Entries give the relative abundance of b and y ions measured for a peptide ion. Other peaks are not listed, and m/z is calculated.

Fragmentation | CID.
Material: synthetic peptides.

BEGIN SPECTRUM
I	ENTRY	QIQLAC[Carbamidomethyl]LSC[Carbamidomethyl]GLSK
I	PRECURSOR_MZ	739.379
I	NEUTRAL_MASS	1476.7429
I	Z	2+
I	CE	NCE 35
924.428:100 y8
995.465:73 y9
651.313:58 y6
1108.549:31 y10
764.397:30 y7
1236.608:29 y11
564.281:23 y5
554.330:14 b5
618.807:13 y11++
827.444:10 b7
370.208:10 b3
404.250:9 y4
1244.613:8 b11
483.293:8 b4
234.145:7 y2
914.476:6 b8
714.360:5 b6
242.150:5 b2
675.349:4 y12++
1331.645:4 b12
347.229:3 y3
1074.507:2 b9
1131.529:2 b10
462.717:1 y8++
498.236:1 y9++
1349.692:1 y12
326.160:1 y6++
END SPECTRUM

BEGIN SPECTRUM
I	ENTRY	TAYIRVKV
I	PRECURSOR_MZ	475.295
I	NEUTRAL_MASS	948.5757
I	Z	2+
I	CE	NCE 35
389.253:100 y6++
777.498:73 y6
614.435:34 y5
173.092:26 b2
501.351:20 y4
416.756:17 b7++
336.155:17 b3
704.409:13 b6
424.771:13 y7++
605.341:8 b5
832.504:5 b7
246.181:5 y2
449.239:4 b4
345.250:4 y3
848.535:2 y7
307.721:1 y5++
352.708:1 b6++
303.174:1 b5++
END SPECTRUM

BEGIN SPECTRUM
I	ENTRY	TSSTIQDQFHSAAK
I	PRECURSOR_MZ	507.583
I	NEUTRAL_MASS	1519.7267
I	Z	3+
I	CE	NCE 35
666.831:100 y12++
623.315:12 y11++
572.791:9 y10++
189.087:7 b2
710.347:6 y13++
516.249:5 y9++
452.220:2 y8++
394.706:1 y7++
376.219:1 y4
330.677:1 y6++
788.405:1 y7
660.346:1 y6
377.167:1 b4
687.818:1 b13++
903.432:1 y8
652.299:1 b12++
513.278:1 y5
733.336:1 b7
289.187:1 y3
618.309:1 b6
257.143:1 y5++
276.119:1 b3
1031.490:1 y9
218.150:1 y2
616.781:1 b11++
145.097:1 y3++
147.113:1 y1
861.395:1 b8
1144.575:1 y10
1008.463:1 b9
1145.522:1 b10
END SPECTRUM

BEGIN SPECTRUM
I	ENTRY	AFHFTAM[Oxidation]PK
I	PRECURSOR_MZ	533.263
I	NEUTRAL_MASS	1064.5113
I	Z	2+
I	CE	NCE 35
424.210:100 y7++
710.354:42 y6
563.286:18 y5
356.172:18 b3
338.166:10 b6++
503.240:9 b4
822.360:7 b7
847.413:7 y7
462.238:6 y4
497.744:5 y8++
604.288:4 b5
244.166:4 y2
391.201:3 y3
675.325:3 b6
219.113:1 b2
460.210:1 b8++
355.681:1 y6++
282.147:1 y5++
919.413:1 b8
252.124:1 b4++
994.482:1 y8
END SPECTRUM

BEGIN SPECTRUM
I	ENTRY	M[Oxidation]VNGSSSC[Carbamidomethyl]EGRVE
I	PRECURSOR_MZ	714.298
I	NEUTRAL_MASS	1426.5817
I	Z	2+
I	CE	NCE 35
640.772:100 b12++
640.780:100 y12++
591.237:72 b11++
591.246:72 y11++
1181.467:66 b11
1181.485:66 y11
1067.442:36 y10
923.389:31 y8
836.357:28 y7
460.251:26 y4
749.325:21 y6
247.111:19 b2
247.129:19 y2
589.294:18 y5
1010.421:17 y9
968.345:12 b9
361.154:10 b3
418.175:8 b4
505.208:7 b5
403.230:6 y3
1025.366:5 b10
839.302:4 b8
534.225:2 y10++
1280.536:2 b12
1280.554:2 y12
462.198:1 y8++
375.166:1 y6++
END SPECTRUM

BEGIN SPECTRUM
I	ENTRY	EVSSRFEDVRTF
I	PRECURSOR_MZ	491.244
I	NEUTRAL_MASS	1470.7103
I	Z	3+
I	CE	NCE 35
622.307:100 y10++
637.330:100 y5
578.791:31 y9++
423.235:28 y3
535.275:27 y8++
522.303:23 y4
457.224:22 y7++
319.169:15 y5++
766.373:14 y6
383.690:7 y6++
261.655:6 y4++
166.086:5 y1
267.134:4 y2
229.118:3 b2
913.441:3 y7
653.823:3 b11++
212.121:1 y3++
418.201:1 b7++
280.145:1 b5++
403.182:1 b4
706.352:1 b6
603.299:1 b10++
671.841:1 y11++
353.680:1 b6++
559.283:1 b5
525.249:1 b9++
835.394:1 b7
316.150:1 b3
END SPECTRUM

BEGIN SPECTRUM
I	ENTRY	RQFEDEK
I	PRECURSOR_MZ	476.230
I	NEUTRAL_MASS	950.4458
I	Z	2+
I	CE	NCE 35
398.180:100 y6++
676.305:81 b5
276.155:80 y2
805.348:76 b6
432.235:69 b3
403.177:51 b6++
147.113:50 y1
391.182:43 y3
795.352:28 y6
260.616:28 y4++
338.656:28 b5++
561.278:22 b4
520.225:22 y4
334.150:15 y5++
281.143:10 b4++
667.293:2 y5
END SPECTRUM